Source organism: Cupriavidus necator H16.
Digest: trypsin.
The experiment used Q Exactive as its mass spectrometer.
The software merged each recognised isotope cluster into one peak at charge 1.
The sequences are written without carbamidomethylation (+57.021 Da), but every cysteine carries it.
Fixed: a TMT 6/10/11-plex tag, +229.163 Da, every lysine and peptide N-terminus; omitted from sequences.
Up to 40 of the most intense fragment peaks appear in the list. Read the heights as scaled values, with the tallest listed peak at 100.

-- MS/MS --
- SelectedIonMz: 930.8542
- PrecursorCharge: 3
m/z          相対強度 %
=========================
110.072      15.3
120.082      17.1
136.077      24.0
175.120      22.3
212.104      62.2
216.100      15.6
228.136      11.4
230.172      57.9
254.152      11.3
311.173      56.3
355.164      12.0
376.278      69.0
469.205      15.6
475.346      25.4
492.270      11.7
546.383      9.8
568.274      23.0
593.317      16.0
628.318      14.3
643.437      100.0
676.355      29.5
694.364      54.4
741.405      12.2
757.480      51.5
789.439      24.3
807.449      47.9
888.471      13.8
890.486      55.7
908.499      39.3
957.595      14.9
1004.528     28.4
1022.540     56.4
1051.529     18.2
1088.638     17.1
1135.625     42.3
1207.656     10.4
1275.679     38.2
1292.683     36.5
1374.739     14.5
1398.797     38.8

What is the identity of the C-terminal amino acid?
K = lysine.

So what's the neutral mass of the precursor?
That works out to 2789.541 Da: (m/z − 1.00728) × 3.

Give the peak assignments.
376.278 y1+ +K | 475.346 y2+ +V | 546.383 y3+ +A | 643.437 y4+ +P | 757.480 y5+ +N | 957.595 y7+ +SI | 1088.638 y8+ +M | 1398.797 y11+ +PNV | 492.270 b2+ +DF | 593.317 b3+ +T | 694.364 b4+ +T | 807.449 b5+ +I | 908.499 b6+ +T | 1022.540 b7+ +N | 1135.625 b8+ +L | 676.355 b4-H2O+ | 789.439 b5-H2O+ | 890.486 b6-H2O+ | 1004.528 b7-H2O+ | 1275.679 b10-H2O+ | 212.104 int(PN) | 216.100 int(TN) | 228.136 int(NL) | 311.173 int(VPN) | 120.082 imm F | 230.172 whole tag

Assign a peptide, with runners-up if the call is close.
* DFTTITNLASVPNVMSINPAVK (near certain)

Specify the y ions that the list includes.
y1, y2, y3, y4, y5, y7, y8 and y11.

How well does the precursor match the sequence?
Theory gives m/z 930.8540; the error is then +0.2 ppm.

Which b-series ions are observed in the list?
b2, b3, b4, b5, b6, b7 and b8.

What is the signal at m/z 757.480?
m/z 757.480 = y5+; the last 5 residues (NPAVK), charge 1+.